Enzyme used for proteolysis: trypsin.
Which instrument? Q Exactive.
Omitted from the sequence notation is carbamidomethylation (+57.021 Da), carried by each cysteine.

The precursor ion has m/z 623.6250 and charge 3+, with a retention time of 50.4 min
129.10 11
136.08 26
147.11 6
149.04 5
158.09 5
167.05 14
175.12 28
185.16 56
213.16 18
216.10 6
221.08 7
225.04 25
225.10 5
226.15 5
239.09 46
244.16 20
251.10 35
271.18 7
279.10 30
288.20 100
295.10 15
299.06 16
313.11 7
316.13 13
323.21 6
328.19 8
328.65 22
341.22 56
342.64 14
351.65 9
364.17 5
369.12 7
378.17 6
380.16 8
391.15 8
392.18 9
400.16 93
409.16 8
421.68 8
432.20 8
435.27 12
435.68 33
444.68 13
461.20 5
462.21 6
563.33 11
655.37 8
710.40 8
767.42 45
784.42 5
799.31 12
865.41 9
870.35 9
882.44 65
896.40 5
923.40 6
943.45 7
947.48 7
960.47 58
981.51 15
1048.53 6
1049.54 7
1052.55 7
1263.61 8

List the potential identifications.
EGPGHSHDAVN[+0.9840]GFQFLR (99%)

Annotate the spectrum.
y1 = 175.12, y2 = 288.20, y3 = 435.27, y4 = 563.33, y5 = 710.40, y6 = 767.42, y7 = 882.44, y8 = 981.51, y9 = 1052.55, b7(2+) = 351.65, b8(2+) = 409.16, b9(2+) = 444.68, y1-NH3 = 158.09, y2-NH3 = 271.18, y7-NH3 = 865.41, b7-H2O(2+) = 342.64, b8-H2O = 799.31, b8-H2O(2+) = 400.16, b9-H2O = 870.35, b9-H2O(2+) = 435.68, internal HS = 225.10

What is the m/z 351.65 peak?
The ion observed at m/z 351.65 is b7(2+). It represents the first 7 residues (EGPGHSH), charge 2+.

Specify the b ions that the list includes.
b7, b8 and b9.